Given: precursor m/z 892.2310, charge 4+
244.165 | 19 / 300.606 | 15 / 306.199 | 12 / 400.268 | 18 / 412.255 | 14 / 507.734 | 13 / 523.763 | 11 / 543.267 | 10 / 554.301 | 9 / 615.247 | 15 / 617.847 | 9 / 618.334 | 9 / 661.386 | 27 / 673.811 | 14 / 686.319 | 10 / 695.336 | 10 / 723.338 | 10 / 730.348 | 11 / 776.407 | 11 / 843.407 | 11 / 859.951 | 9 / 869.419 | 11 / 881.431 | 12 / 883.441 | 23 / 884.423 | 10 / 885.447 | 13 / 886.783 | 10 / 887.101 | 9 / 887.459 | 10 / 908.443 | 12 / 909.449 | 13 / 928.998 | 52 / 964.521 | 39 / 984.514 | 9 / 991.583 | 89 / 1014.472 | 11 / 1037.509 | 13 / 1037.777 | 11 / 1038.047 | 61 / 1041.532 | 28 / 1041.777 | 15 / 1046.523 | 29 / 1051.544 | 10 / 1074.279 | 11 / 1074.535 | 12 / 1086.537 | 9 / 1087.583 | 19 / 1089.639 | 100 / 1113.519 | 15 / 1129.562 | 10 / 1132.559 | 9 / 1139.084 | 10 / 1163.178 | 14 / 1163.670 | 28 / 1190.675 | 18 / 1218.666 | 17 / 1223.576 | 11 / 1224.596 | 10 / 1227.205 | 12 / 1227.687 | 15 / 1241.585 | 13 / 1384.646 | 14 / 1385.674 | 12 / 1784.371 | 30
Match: EAAKPSPAM(ox)DVQFPVPNLEVLPRPPVVASTPAPK (confidence 60%) / something unlisted (confidence 40%)
Matched peaks: y2 = 244.165, y4 = 412.255, b10(2+) = 507.734, PSPAM(ox)D internal = 615.247, y19(3+) = 661.386, b13-NH3(2+) = 686.319, b9-H2O = 881.431, y19(2+) = 991.583, b10 = 1014.472, y21(2+) = 1089.639, b11 = 1113.519, y22(2+) = 1163.178, y22(2+) iso1 = 1163.670, y23-NH3(2+) = 1218.666, b12-H2O = 1223.576, y23(2+) = 1227.205, b12 = 1241.585

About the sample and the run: The sample was taken from Homo sapiens. Sample details: strain: HEK293; material: cell lysate; extract: GFP-Trap affinity pull-down. Digestion of the proteins employed trypsin. Acquisition details: instrument Q Exactive HF-X, fragmentation HCD.